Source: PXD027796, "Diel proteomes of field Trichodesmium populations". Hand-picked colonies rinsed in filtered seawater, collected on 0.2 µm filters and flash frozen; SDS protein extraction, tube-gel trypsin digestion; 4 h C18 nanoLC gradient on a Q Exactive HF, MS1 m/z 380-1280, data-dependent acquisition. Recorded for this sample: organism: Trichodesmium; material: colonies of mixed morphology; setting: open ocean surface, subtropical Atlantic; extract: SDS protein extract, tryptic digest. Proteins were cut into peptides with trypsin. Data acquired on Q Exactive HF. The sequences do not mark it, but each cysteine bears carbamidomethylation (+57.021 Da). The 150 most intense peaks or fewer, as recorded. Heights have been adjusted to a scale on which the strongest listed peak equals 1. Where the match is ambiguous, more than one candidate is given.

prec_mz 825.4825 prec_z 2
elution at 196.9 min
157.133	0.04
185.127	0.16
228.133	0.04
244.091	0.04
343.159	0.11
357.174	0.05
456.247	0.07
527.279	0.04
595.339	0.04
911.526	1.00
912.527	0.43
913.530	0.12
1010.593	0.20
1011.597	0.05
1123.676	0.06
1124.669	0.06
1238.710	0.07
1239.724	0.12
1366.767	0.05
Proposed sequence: ALVQDLVPVLEQVAR - strong, 90%
Formula: C74H128N20O22 | Precursor mass error: -0.5 ppm | Share of listed intensity explained: 90% | Neutral mass: 1648.950 Da | Termini: one end was not made by the enzyme
Fragment ions: a(2) at 157.133, b(2) at 185.127, internal-VQ at 228.133, internal-QD at 244.091, internal-VQD at 343.159, internal-QDL at 357.174, b(5) at 527.279, y(8) at 911.526, y(8) M+1 at 912.527, y(8) M+2 at 913.530, y(9) at 1010.593, y(9) M+1 at 1011.597, y(10) at 1123.676, y(11) at 1238.710, y(12) at 1366.767